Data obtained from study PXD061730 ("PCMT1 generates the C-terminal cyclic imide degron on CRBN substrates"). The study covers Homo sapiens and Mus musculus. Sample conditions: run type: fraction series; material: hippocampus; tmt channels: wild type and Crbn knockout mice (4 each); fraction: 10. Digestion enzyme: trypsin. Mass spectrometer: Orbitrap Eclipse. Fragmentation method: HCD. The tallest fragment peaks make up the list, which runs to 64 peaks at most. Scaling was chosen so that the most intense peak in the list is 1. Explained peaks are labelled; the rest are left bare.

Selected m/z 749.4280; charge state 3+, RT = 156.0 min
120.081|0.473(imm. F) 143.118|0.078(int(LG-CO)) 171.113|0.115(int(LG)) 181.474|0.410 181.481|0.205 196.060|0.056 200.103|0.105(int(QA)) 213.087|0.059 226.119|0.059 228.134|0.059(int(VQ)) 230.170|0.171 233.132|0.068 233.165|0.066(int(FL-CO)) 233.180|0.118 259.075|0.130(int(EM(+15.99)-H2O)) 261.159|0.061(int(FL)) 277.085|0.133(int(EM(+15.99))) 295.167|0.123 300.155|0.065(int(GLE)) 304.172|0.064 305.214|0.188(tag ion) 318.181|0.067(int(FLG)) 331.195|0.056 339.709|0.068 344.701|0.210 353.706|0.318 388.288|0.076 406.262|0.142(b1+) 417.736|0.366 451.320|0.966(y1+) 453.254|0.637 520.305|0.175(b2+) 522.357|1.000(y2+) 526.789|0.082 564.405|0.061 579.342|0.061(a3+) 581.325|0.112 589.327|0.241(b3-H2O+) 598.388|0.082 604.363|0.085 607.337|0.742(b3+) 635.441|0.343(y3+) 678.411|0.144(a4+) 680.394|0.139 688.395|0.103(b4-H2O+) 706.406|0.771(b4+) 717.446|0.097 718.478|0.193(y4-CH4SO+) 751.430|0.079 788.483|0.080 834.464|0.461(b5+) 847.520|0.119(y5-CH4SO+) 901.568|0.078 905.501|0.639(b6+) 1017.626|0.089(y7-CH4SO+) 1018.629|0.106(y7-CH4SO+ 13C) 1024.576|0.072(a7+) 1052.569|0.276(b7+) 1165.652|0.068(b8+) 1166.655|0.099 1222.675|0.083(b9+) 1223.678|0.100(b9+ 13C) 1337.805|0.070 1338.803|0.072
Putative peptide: (+304.21)-TNSVQAFLGLEM(+15.99)LAK(+304.21) (confidence 0.99)
Molecular formula: C88[13C]14H170N20[15N]4O29S; Share of listed intensity explained: 67%; Cleavages seen: 12 of 14